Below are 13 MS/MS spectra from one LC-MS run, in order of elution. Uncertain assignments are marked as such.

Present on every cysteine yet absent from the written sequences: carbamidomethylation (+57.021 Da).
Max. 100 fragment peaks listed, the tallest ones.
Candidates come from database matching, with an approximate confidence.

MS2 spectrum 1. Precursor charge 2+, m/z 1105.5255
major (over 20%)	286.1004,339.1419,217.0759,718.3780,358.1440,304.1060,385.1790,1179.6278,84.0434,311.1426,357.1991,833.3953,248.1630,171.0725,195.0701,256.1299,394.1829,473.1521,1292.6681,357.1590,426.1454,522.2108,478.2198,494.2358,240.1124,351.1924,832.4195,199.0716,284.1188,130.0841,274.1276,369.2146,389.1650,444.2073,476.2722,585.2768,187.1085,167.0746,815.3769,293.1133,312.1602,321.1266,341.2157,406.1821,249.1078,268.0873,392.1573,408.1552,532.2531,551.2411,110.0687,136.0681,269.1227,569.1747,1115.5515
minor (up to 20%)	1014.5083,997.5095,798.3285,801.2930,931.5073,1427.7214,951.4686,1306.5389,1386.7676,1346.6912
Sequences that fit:
* TDSVSDGPSALTM(ox)VNGGQDLTK at M+1 | 45%
* TDSTSNGPSALTM(ox)VNGGQDLTK | 40%
Interpreted peaks (first sequence):
y(2) +TK: 248.1630
y(4) +DL: 476.2722
y(7) +GGQ: 718.3780
y(8) +N: 832.4195
y(9) +V: 931.5073
y(12) +LTM(ox): 1292.6681
b(2) +TD: 217.0759
b(3) +S: 304.1060
y(1)-NH3: 130.0841
y(8)-NH3: 815.3769
y(13)-NH3: 1346.6912
b(2)-H2O: 199.0716
b(3)-H2O: 286.1004
b(4)-H2O: 385.1790
PSA internal: 256.1299
NGGQ internal: 357.1590
GGQD internal: 358.1440
PSAL internal: 369.2146
DSVS internal: 389.1650
immonium Q-NH3: 84.0434

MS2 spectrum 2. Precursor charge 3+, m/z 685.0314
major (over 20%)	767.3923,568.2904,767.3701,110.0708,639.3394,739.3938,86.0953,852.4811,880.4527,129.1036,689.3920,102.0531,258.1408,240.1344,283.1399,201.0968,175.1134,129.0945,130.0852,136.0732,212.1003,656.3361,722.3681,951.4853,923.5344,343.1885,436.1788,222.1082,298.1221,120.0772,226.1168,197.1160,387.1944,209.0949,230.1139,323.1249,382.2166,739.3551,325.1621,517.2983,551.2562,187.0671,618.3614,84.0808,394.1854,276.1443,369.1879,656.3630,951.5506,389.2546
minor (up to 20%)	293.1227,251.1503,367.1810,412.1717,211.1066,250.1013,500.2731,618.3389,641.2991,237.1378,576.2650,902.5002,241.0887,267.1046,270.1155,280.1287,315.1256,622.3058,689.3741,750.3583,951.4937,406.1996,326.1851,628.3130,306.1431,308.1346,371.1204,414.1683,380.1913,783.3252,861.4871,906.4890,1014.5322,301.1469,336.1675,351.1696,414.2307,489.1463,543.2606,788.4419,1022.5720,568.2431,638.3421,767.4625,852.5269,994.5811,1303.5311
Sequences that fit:
* RPQADAQLAAENVATQLEK | 99%
Modifications: none; Explained intensity: 32%; Residues whose order the peaks leave open: R1-Q3, A4-D5, A6-Q7, A10-E11, Q16-L17, E18-K19
Interpreted peaks:
y(2) +EK: 276.1443
y(4) +QL: 517.2983
y(5) +T: 618.3389
y(6) +A: 689.3741
y(7) +V: 788.4419
y(8) +N: 902.5002
b(3) +RPQ: 382.2166
b(5) +AD: 568.2904
b(7) +AQ: 767.3701
b(8) +L: 880.4527
b(9) +A: 951.4937
y(1)-H2O: 129.1036
y(1)-NH3: 130.0852
y(2)-H2O: 258.1408
y(4)-NH3: 500.2731
y(9)-NH3: 1014.5322
y(10)-NH3 2+: 543.2606
b(2)-NH3: 237.1378
b(5)-NH3: 551.2562
b(6)-NH3: 622.3058
b(7)-NH3: 750.3583
ATQ-H2O internal: 283.1399
ATQ internal: 301.1469
QAD internal: 315.1256
ATQL internal: 414.2307
immonium K-NH3: 84.0808
immonium L/I: 86.0953
immonium E: 102.0531

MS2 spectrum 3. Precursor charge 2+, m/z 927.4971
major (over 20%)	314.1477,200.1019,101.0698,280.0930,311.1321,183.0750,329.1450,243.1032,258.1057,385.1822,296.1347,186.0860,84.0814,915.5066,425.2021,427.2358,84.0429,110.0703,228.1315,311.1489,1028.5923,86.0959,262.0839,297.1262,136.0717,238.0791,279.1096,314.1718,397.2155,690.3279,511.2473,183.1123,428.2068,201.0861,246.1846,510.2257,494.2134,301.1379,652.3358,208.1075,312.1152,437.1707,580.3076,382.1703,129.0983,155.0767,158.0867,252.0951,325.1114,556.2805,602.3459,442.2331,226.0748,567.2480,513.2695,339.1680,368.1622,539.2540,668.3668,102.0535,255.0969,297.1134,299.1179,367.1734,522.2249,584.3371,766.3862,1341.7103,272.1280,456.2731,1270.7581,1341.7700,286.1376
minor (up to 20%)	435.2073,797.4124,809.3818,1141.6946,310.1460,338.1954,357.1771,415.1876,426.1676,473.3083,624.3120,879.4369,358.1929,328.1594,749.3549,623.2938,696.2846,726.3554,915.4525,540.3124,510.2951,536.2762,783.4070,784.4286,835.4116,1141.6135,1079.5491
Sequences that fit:
* NAQAQAEILNQAEQVVK | 99%
Modifications: none; Explained intensity: 39%; Residues whose order the peaks leave open: N1-A2, A6-E7, N10-A12, Q14-V15, V16-K17
Interpreted peaks:
y(2) +VK: 246.1846
y(4) +QV: 473.3083
y(5) +E: 602.3459
y(8) +NQA: 915.5066
y(9) +L: 1028.5923
y(10) +I: 1141.6946
y(12) +AE: 1341.7103
b(2) +NA: 186.0860
b(3) +Q: 314.1477
b(4) +A: 385.1822
y(4)-NH3: 456.2731
y(5)-H2O: 584.3371
y(7)-H2O: 783.4070
y(7)-NH3: 784.4286
b(3)-H2O: 296.1347
b(3)-NH3: 297.1134
b(4)-H2O: 367.1734
b(4)-NH3: 368.1622
b(6)-NH3: 567.2480
b(7)-NH3: 696.2846
b(8)-NH3: 809.3818
a(2): 158.0867
QAE-H2O internal: 311.1321
AEI internal: 314.1718
QAQ internal: 328.1594
QAE internal: 329.1450
EQV-H2O internal: 339.1680
EQV internal: 357.1771
LNQA internal: 427.2358
QAEI internal: 442.2331
immonium E-H2O: 84.0429
immonium K-NH3: 84.0814
immonium L/I: 86.0959
immonium Q: 101.0698
immonium E: 102.0535

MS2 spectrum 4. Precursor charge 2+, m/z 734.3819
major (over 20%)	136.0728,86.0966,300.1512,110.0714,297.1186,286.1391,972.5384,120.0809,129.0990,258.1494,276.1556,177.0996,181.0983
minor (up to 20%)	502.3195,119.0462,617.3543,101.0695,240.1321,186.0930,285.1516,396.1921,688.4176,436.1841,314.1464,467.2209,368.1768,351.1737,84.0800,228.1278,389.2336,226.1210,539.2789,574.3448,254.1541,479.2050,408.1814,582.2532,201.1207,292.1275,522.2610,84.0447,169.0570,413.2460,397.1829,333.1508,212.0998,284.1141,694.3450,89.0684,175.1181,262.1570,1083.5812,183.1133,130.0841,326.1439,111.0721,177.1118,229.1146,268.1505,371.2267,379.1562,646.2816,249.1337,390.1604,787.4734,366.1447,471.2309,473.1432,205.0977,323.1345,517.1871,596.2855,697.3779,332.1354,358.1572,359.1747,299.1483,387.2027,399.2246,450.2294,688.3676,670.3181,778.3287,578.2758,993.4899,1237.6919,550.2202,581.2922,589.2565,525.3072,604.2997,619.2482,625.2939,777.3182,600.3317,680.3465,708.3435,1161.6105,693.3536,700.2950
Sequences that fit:
* GFYQGQVADLIEK | 99%
Modifications: none; Explained intensity: 42%; Residues whose order the peaks leave open: G1-F2, Y3-Q4, G5-Q6, E12-K13
Interpreted peaks:
y(2) +EK: 276.1556
y(3) +I: 389.2336
y(4) +L: 502.3195
y(5) +D: 617.3543
y(6) +A: 688.3676
y(7) +V: 787.4734
y(9) +GQ: 972.5384
b(2) +GF: 205.0977
y(1)-H2O: 129.0990
y(1)-NH3: 130.0841
y(2)-H2O: 258.1494
y(3)-H2O: 371.2267
y(5)-NH3: 600.3317
y(10)-NH3: 1083.5812
y(12)-NH3 2+: 697.3779
b(4)-NH3: 479.2050
a(2): 177.0996
GQV internal: 285.1516
VAD internal: 286.1391
ADL internal: 300.1512
QGQ internal: 314.1464
VADL internal: 399.2246
ADLI internal: 413.2460
immonium E-H2O: 84.0447
immonium K-NH3: 84.0800
immonium L/I: 86.0966
immonium Q: 101.0695
immonium F: 120.0809
immonium Y: 136.0728

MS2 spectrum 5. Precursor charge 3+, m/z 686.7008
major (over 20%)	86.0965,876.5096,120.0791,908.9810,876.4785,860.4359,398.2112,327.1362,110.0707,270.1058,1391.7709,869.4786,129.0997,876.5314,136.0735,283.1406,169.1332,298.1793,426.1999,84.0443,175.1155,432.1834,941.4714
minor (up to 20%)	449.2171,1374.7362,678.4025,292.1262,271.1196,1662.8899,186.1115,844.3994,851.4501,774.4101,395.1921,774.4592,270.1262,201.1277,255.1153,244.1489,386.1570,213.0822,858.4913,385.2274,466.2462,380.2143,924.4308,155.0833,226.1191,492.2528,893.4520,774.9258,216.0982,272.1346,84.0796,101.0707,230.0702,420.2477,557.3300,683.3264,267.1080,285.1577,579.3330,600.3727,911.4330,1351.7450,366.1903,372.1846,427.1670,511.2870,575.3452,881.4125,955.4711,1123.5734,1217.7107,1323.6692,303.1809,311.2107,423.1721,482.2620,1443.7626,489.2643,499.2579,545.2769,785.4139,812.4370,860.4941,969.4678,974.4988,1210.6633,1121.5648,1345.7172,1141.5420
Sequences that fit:
* GALPGDGVLMRDPTVIYQR | 99%
Modifications: none; Explained intensity: 38%; Residues whose order the peaks leave open: G1-L3, G7-V8, L9-D12, P13-T14
Interpreted peaks:
y(1) +R: 175.1155
y(2) +Q: 303.1809
y(3) +Y: 466.2462
y(4) +I: 579.3330
y(5) +V: 678.4025
y(7) +PT: 876.4785
y(11): 1391.7709
y(13) 2+ +GV: 774.4101
y(14) +D: 1662.8899
y(15) 2+ +G: 860.4359
y(16) 2+ +P: 908.9810
y(3)-NH3: 449.2171
y(7)-H2O: 858.4913
y(8)-NH3: 974.4988
y(11)-NH3: 1374.7362
y(15)-H2O 2+: 851.4501
b(10)-H2O: 893.4520
b(17)-H2O 2+: 869.4786
a(2): 101.0707
PTV internal: 298.1793
PGDG internal: 327.1362
PGDGV internal: 426.1999
immonium Q-NH3: 84.0443
immonium L/I: 86.0965
immonium Y: 136.0735

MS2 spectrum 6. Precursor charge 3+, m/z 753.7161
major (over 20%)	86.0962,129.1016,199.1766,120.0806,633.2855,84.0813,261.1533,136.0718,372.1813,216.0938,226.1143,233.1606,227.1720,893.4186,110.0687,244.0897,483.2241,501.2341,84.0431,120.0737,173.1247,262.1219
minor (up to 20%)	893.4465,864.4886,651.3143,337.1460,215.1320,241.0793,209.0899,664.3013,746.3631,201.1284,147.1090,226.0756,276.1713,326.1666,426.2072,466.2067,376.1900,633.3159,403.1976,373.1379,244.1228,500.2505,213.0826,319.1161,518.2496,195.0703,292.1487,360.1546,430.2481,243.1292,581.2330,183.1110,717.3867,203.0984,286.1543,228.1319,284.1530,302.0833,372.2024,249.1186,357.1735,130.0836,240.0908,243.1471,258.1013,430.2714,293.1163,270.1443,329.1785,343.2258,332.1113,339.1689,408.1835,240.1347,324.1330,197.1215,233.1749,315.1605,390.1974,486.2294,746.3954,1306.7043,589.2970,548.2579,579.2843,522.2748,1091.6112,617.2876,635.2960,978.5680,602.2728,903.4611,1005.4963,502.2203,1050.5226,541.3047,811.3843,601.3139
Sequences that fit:
* LLETFKYEGEGVFLDQENK | 90%
Modifications: none; Explained intensity: 44%; Residues whose order the peaks leave open: T4-V12
Interpreted peaks:
y(1) +K: 147.1090
y(2) +N: 261.1533
y(3) +E: 390.1974
y(4) +Q: 518.2496
y(5) +D: 633.2855
y(6) +L: 746.3631
y(7) +F: 893.4465
y(16) 3+: 635.2960
b(2) +LL: 227.1720
y(1)-H2O: 129.1016
y(1)-NH3: 130.0836
y(2)-H2O: 243.1471
y(2)-NH3: 244.1228
y(3)-H2O: 372.1813
y(4)-H2O: 500.2505
y(4)-NH3: 501.2341
y(15)-NH3 2+: 893.4186
a(2): 199.1766
GEG internal: 244.0897
LDQ internal: 357.1735
DQE internal: 373.1379
FLD internal: 376.1900
immonium E-H2O: 84.0431
immonium K-NH3: 84.0813
immonium L/I: 86.0962
immonium F: 120.0806
immonium Y: 136.0718

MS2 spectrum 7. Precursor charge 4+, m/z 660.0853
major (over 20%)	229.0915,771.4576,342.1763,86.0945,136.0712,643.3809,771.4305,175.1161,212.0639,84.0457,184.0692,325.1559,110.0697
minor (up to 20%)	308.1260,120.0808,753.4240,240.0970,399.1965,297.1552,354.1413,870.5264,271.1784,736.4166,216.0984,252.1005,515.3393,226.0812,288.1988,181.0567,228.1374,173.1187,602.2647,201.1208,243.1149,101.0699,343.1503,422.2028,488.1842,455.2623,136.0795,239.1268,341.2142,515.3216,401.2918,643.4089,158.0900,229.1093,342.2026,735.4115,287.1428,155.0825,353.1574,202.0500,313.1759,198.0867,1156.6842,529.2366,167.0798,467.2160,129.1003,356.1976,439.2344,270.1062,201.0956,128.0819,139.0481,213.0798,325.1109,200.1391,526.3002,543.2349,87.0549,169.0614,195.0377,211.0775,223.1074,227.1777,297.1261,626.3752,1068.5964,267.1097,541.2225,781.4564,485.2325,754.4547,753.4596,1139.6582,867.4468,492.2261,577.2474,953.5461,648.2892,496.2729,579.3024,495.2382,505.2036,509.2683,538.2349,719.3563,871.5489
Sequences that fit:
* NNILAQSGSYAM(ox)SQANTVQQNILR | 99%
Modifications: oxidation on M12; Explained intensity: 45%; Residues whose order the peaks leave open: Q6-Q14, A15-T17
Interpreted peaks:
y(1) +R: 175.1161
y(2) +L: 288.1988
y(3) +I: 401.2918
y(4) +N: 515.3216
y(5) +Q: 643.3809
y(6) +Q: 771.4576
y(7) +V: 870.5264
y(10) +ANT: 1156.6842
b(2) +NN: 229.0915
b(3) +I: 342.1763
b(4) +L: 455.2623
b(5) +A: 526.3002
y(1)-NH3: 158.0900
y(2)-NH3: 271.1784
y(5)-NH3: 626.3752
y(8)-H2O: 953.5461
y(9)-NH3: 1068.5964
y(10)-NH3: 1139.6582
b(2)-H2O: 211.0775
b(2)-NH3: 212.0639
b(3)-NH3: 325.1559
b(5)-NH3: 509.2683
b(9)-H2O: 867.4468
a(1): 87.0549
a(2): 201.0956
GSY internal: 308.1260
NIL internal: 341.2142
VQQ internal: 356.1976
immonium Q-NH3: 84.0457
immonium L/I: 86.0945
immonium Q: 101.0699

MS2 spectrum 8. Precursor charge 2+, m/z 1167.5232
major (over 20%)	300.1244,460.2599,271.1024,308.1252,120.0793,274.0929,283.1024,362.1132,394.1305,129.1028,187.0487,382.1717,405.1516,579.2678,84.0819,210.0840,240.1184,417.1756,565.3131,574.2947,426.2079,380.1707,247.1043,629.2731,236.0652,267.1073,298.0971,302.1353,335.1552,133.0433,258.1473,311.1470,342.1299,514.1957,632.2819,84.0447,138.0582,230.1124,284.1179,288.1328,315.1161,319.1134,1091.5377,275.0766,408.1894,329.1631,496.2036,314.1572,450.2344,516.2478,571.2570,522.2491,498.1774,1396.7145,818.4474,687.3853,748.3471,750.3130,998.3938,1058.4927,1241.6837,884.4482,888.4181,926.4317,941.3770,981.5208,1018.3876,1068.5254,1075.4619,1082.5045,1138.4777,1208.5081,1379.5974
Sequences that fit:
* NSCATFGAEFSAASDMINNAQK | 90%
Modifications: only the fixed ones; Explained intensity: 22%; Residues whose order the peaks leave open: N1-C3, A4-E9, F10-A12, A13-D15, N19-K22
Interpreted peaks:
y(4): 460.2599
y(5) +N: 574.2947
y(6) +I: 687.3853
y(7) +M: 818.4474
y(10) +ASD: 1091.5377
y(13) +FSA: 1396.7145
b(3) +NSC: 362.1132
y(1)-H2O: 129.1028
y(2)-NH3: 258.1473
y(13)-NH3: 1379.5974
y(20)-NH3 2+: 1058.4927
immonium E-H2O: 84.0447
immonium K-NH3: 84.0819
immonium F: 120.0793
immonium C(cam): 133.0433

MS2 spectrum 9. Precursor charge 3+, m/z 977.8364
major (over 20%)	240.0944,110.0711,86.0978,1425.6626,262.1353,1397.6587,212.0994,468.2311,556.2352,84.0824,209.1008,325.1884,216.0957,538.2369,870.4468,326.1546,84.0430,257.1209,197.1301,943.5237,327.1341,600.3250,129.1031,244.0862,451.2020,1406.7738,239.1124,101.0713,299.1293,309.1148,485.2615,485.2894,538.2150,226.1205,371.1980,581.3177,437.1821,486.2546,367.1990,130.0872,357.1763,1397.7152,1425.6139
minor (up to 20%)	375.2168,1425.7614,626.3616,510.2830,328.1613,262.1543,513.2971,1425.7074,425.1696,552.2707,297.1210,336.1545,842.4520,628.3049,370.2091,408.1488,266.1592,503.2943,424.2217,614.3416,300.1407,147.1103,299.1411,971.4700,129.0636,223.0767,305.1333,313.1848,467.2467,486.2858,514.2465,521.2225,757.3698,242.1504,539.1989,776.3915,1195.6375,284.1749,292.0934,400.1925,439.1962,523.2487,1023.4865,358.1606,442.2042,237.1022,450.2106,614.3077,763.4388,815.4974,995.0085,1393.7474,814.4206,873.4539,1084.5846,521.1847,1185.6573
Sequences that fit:
* (pyro)-QQSQTLEDLRNEIHANQQAIQQLDK | 90%
Modifications: cyclisation to pyroglutamate on the N-terminus; Explained intensity: 47%; Residues whose order the peaks leave open: Q1-Q2, Q4-T5, L6-E12, H14-A15, N16-Q17, Q18-Q21
Interpreted peaks:
y(1) +K: 147.1103
y(2) +D: 262.1353
y(3) +L: 375.2168
y(4) +Q: 503.2943
y(8): 943.5237
y(10) +NQ: 1185.6573
y(12) +HA: 1393.7474
b(2) +(pyro)-QQ: 240.0944
b(3) +S: 327.1341
b(5) +QT: 556.2352
b(12): 1425.6626
b(17) 2+: 995.0085
y(1)-H2O: 129.1031
y(1)-NH3: 130.0872
y(4)-H2O: 485.2615
y(4)-NH3: 486.2546
y(5)-NH3: 614.3077
b(2)-NH3: 223.0767
b(3)-H2O: 309.1148
b(4)-H2O: 437.1821
b(5)-H2O: 538.2150
b(5)-NH3: 539.1989
a(1): 84.0430
a(2): 212.0994
a(3): 299.1293
a(12): 1397.6587
QAI internal: 313.1848
QQA internal: 328.1613
NEI internal: 357.1763
LED internal: 358.1606
IQQ internal: 370.2091
RNE internal: 400.1925
ANQQ internal: 442.2042
HANQ internal: 451.2020
immonium K-NH3: 84.0824
immonium L/I: 86.0978
immonium Q: 101.0713
immonium H: 110.0711

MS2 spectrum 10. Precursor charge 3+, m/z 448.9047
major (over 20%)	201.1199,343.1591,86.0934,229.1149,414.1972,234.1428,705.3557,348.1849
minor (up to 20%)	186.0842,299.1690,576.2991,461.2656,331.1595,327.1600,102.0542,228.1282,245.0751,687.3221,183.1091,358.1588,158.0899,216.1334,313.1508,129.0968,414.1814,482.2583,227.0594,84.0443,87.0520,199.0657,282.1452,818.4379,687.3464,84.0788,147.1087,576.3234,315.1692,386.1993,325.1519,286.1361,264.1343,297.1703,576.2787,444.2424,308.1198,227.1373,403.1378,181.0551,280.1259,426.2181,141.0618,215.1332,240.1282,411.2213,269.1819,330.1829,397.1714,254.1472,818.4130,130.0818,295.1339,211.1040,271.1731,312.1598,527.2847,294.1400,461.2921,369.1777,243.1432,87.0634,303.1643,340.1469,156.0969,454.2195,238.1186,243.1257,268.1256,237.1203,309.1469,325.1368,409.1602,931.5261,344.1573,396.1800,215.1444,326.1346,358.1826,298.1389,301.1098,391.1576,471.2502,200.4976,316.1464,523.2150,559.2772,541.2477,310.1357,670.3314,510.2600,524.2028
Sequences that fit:
* DLNAILEDLNSK | 99%
Modifications: none; Explained intensity: 69%; Residues whose order the peaks leave open: D1-L2
Interpreted peaks:
y(1) +K: 147.1087
y(2) +S: 234.1428
y(3) +N: 348.1849
y(4) +L: 461.2656
y(5) +D: 576.2991
y(6) +E: 705.3557
y(7) +L: 818.4130
y(8) +I: 931.5261
b(2) +DL: 229.1149
b(3) +N: 343.1591
b(4) +A: 414.1972
b(5) +I: 527.2847
y(1)-NH3: 130.0818
y(2)-H2O: 216.1334
y(3)-H2O: 330.1829
y(3)-NH3: 331.1595
y(4)-NH3: 444.2424
y(5)-NH3: 559.2772
y(6)-H2O: 687.3221
y(6)-H2O 2+: 344.1573
b(2)-H2O: 211.1040
b(3)-H2O: 325.1519
b(3)-NH3: 326.1346
b(4)-H2O: 396.1800
b(4)-NH3: 397.1714
b(5)-NH3: 510.2600
a(2): 201.1199
a(3): 315.1692
a(4): 386.1993
NA-CO internal: 158.0899
NA internal: 186.0842
LN internal: 228.1282
ED internal: 245.0751
LNA internal: 299.1690
LED-H2O internal: 340.1469
LED internal: 358.1588
immonium E-H2O: 84.0443
immonium K-NH3: 84.0788
immonium L/I: 86.0934
immonium N: 87.0520
immonium E: 102.0542

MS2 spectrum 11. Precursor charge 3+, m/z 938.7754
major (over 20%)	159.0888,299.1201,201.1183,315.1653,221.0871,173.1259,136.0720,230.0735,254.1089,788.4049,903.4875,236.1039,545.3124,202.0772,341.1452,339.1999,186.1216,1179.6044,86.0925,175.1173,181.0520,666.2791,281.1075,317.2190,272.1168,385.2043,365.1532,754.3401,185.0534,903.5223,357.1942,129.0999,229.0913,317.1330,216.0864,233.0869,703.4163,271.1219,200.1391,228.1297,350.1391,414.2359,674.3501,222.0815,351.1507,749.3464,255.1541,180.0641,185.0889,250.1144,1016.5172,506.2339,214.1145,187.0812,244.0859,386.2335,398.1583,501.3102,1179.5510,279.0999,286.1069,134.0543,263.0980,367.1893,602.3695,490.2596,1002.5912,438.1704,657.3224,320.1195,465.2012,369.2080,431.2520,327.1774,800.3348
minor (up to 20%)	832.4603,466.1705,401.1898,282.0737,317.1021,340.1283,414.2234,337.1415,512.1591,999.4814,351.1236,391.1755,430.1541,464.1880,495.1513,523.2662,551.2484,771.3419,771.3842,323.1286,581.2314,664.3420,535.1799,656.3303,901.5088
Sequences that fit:
* DNSPSSISNYWLDGVYDINENNGIK | 90%
Modifications: none; Explained intensity: 20%; Residues whose order the peaks leave open: D1-N2, P4-V15, G23-K25
Interpreted peaks:
y(3) +GIK: 317.2190
y(4) +N: 431.2520
y(5) +N: 545.3124
y(6) +E: 674.3501
y(7) +N: 788.4049
y(8) +I: 901.5088
y(9) +D: 1016.5172
y(10) +Y: 1179.5510
b(2) +DN: 230.0735
b(3) +S: 317.1021
y(1)-H2O: 129.0999
y(4)-NH3: 414.2359
y(6)-H2O: 656.3303
y(6)-NH3: 657.3224
y(7)-NH3: 771.3842
y(9)-NH3: 999.4814
b(8)-NH3: 771.3419
a(2): 202.0772
immonium W: 159.0888

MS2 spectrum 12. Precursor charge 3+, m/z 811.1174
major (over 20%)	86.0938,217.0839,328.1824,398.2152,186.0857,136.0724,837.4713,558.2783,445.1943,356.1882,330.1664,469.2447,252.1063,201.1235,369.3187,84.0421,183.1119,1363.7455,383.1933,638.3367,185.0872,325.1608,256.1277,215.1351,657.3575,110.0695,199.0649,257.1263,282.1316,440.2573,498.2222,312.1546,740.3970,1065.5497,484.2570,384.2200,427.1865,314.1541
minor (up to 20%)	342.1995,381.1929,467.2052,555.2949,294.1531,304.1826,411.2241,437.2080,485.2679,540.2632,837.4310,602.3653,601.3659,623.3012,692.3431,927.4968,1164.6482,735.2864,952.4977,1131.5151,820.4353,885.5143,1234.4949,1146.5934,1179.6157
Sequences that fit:
* IVDLSEIIANAQVIDPSALAHNK | 90%
Modifications: none; Explained intensity: 43%; Residues whose order the peaks leave open: I1-D3, L4-E6, I7-N10, A11-Q12, S17-L19, H21-K23
Interpreted peaks:
y(3) +HNK: 398.2152
y(4) +A: 469.2447
y(7) +SAL: 740.3970
y(8) +P: 837.4713
y(9) +D: 952.4977
y(10) +I: 1065.5497
y(11) +V: 1164.6482
y(13) +AQ: 1363.7455
b(3) +IVD: 328.1824
b(6) +LSE: 657.3575
y(3)-NH3: 381.1929
y(8)-NH3: 820.4353
y(11)-H2O: 1146.5934
y(12)-NH3 2+: 638.3367
PSA internal: 256.1277
ANA internal: 257.1263
LSE-H2O internal: 312.1546
LSE internal: 330.1664
PSALA internal: 440.2573
DLSE internal: 445.1943
immonium E-H2O: 84.0421
immonium L/I: 86.0938
immonium H: 110.0695

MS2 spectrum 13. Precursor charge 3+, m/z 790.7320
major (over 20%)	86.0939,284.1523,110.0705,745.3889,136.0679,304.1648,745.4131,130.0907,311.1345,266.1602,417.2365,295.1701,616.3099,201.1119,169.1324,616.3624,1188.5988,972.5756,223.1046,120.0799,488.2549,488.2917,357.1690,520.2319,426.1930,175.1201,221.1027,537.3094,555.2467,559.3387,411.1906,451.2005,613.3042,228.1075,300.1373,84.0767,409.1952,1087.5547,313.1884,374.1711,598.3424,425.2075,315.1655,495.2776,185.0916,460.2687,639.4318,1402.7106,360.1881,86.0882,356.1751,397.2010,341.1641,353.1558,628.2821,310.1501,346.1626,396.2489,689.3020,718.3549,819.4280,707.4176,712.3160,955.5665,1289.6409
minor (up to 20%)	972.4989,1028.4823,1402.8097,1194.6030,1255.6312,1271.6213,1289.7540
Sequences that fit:
* YSMPVSFGVLTTDNIEQAIER | 99%
Modifications: none; Explained intensity: 29%; Residues whose order the peaks leave open: Y1-V9, N14-I15
Interpreted peaks:
y(1) +R: 175.1201
y(2) +E: 304.1648
y(3) +I: 417.2365
y(4) +A: 488.2917
y(5) +Q: 616.3624
y(6) +E: 745.3889
y(8) +NI: 972.4989
y(9) +D: 1087.5547
y(10) +T: 1188.5988
y(11) +T: 1289.6409
y(12) +L: 1402.7106
y(5)-H2O: 598.3424
y(11)-H2O: 1271.6213
a(2): 223.1046
QAI internal: 313.1884
PVSFG internal: 488.2549
immonium L/I: 86.0939
immonium F: 120.0799

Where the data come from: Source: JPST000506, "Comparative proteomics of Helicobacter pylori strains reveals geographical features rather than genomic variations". Recorded for this sample: organism: Helicobacter pylori. Cleavage enzyme: trypsin.